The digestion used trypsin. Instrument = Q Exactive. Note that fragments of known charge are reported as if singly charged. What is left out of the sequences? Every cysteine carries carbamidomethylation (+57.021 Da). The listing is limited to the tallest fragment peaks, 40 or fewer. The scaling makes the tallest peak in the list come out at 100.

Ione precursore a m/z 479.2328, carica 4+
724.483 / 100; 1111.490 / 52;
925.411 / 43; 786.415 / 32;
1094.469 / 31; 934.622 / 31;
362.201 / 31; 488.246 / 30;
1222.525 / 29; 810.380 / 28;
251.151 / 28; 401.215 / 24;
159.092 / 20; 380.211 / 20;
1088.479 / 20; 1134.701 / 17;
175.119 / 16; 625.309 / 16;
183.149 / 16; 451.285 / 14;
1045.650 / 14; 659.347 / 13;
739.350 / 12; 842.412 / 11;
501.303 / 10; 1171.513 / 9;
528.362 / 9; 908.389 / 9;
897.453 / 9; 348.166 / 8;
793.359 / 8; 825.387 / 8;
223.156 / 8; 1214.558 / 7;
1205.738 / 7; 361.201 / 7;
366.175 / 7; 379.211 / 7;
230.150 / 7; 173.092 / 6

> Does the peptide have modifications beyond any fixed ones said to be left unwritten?
No, nothing to report.

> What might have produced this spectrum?
TKVTASSQWDANHSPER (very high, 99%)

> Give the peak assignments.
175.119 = y1; 401.215 = y3; 488.246 = y4; 625.309 = y5; 739.350 = y6; 810.380 = y7; 925.411 = y8; 1111.490 = y9; 793.359 = y14^2; 230.150 = b2; 501.303 = b5; 908.389 = y8-NH3; 1094.469 = y9-NH3; 1222.525 = y10-NH3; 173.092 = internal-TA; 159.092 = W immonium

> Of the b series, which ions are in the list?
b2 and b5.